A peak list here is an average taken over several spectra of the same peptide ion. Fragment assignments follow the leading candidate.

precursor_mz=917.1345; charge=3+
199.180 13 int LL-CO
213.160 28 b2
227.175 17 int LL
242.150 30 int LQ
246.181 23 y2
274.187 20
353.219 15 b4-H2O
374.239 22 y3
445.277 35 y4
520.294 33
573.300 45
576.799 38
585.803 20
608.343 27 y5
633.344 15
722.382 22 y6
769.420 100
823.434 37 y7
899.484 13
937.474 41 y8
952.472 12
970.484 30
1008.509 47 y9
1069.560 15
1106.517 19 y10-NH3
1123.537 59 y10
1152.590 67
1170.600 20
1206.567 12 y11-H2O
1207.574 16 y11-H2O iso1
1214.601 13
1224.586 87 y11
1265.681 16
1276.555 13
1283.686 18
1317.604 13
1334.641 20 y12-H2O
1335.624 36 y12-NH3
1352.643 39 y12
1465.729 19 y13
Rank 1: LVGTVN[Deamidated]AGEEVTLLQTDANTNYAQVK - probable, 95%
Modifications: deamidation on N6; Molecular formula: C118H193N31O44; Calculated mass: 2748.3818 Da; Share of listed intensity explained: 57%; Backbone bonds with an ion: 13 of 25; From protein: Uncharacterized protein YgiM (ygiM, P0ADT8); Residues: 46-71; Taxon: Escherichia coli

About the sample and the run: Organism: Escherichia coli. Fragmentation by HCD.